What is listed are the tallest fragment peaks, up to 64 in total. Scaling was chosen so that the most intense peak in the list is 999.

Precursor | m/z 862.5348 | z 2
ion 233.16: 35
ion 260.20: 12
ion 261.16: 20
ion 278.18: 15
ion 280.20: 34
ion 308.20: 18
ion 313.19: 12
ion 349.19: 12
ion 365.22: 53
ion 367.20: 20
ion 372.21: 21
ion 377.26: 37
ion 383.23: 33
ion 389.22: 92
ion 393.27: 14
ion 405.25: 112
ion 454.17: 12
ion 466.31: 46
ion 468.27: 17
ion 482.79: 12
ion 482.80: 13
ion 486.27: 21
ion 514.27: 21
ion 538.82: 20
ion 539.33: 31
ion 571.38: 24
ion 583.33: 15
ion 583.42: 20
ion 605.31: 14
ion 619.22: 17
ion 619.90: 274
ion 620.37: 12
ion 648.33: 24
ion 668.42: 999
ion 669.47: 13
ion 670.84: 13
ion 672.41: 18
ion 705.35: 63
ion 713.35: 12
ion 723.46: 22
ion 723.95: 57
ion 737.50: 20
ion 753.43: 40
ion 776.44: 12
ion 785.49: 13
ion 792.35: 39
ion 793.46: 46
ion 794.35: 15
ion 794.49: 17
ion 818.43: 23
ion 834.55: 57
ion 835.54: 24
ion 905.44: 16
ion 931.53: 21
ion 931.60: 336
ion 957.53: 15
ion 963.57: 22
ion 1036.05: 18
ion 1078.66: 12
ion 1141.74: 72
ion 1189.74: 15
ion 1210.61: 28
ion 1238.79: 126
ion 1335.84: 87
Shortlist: {"FLQPPPIPPPGPLIIK": 0.99}
Modified residues: none
Calculated mass: 1723.0436 Da
Share of listed intensity explained: 76%
Cleavages seen: 9 of 15
Precursor neutral mass: 1723.055 Da
Residues whose order the peaks leave open: F1-L2, P6-I7, P10-G11, P12-I14, I15-K16
Ions assigned: 233.16 -> a2, 260.20 -> y2, 261.16 -> b2, 308.20 -> internal-PPI, 349.19 -> internal-PPPG, 365.22 -> internal-PGPL, 389.22 -> b3, 405.25 -> internal-PPPI, 466.31 -> y9^2, 468.27 -> b4-H2O, 486.27 -> b4, 571.38 -> y11^2, 583.33 -> b5, 583.42 -> y5, 619.90 -> y12^2, 668.42 -> y13^2, 723.95 -> y14-NH3^2, 737.50 -> y7, 776.44 -> b7-NH3, 793.46 -> b7, 834.55 -> y8, 931.60 -> y9, 1141.74 -> y11, 1238.79 -> y12, 1335.84 -> y13

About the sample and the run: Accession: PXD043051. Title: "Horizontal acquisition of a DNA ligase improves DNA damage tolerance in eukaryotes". Sample: Adineta vaga. The sample: material: whole animal soluble protein extract. Digestion of the proteins employed trypsin. Acquired on timsTOF Pro.